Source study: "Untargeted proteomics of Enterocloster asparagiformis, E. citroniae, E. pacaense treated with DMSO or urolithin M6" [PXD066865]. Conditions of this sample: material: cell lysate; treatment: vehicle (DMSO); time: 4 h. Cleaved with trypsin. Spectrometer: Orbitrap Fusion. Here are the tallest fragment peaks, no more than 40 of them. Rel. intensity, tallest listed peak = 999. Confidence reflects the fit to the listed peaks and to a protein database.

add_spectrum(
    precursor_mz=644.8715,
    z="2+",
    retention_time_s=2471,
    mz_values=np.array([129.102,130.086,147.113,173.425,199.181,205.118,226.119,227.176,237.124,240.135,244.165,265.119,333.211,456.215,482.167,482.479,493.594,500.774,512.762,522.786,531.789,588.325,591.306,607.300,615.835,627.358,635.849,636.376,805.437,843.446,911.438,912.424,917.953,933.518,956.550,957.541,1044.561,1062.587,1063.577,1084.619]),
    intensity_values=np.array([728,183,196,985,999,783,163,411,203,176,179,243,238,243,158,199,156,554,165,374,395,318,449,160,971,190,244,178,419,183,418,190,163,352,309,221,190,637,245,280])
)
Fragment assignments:
mz,ion
147.113,y1
333.211,y2
805.437,y6
933.518,y7
1062.587,y8
531.789,y8²⁺
588.325,y9²⁺
227.176,b2
843.446,b7
129.102,y1-H2O
130.086,y1-NH3
1044.561,y8-H2O
522.786,y8-H2O²⁺
199.181,a2
Assignment: LIEKTEELK(+58.01)K
Match probability: 0.75
Not ruled out: none
Precursor neutral mass: 1287.728 Da